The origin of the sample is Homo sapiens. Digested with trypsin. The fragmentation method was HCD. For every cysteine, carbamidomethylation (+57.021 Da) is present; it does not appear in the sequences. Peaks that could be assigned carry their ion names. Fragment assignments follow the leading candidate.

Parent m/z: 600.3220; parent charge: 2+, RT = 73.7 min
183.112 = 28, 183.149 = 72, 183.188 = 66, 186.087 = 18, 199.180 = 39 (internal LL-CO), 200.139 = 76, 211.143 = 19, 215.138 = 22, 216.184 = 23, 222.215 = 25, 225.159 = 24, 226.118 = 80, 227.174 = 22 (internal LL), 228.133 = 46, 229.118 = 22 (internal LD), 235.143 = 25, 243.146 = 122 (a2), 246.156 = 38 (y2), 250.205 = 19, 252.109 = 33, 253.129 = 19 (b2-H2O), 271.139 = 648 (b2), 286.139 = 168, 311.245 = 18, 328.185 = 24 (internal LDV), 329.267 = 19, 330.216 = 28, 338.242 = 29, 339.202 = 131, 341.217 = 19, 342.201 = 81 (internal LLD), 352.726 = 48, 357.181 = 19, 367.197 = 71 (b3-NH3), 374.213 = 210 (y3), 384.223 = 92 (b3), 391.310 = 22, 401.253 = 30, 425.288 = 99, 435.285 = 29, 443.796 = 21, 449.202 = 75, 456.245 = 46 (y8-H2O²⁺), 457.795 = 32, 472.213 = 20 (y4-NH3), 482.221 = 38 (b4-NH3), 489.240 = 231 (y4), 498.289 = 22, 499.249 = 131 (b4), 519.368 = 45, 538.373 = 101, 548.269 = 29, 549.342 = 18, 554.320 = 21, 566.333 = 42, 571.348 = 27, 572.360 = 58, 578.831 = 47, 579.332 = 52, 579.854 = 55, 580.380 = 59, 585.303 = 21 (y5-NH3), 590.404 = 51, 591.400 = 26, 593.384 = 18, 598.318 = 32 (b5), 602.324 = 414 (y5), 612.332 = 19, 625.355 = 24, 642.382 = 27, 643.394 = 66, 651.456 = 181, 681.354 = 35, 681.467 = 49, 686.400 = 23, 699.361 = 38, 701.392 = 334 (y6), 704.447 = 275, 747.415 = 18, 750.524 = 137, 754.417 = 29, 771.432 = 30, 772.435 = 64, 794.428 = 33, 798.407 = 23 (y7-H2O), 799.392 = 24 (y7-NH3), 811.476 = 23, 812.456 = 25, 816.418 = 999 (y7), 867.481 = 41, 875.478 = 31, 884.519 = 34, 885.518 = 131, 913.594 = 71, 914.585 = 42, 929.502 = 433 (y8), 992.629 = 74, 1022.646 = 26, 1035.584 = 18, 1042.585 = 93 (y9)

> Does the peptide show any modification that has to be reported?
Yes. Modification list: carbamylation on the N-terminus.

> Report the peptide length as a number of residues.
10 residues long.

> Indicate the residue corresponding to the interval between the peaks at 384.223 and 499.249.
The match is aspartate (D): gap 115.026, residue mass 115.027.

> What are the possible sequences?
[Carbamyl]-NLLDVIDQAR
P(correct): 99%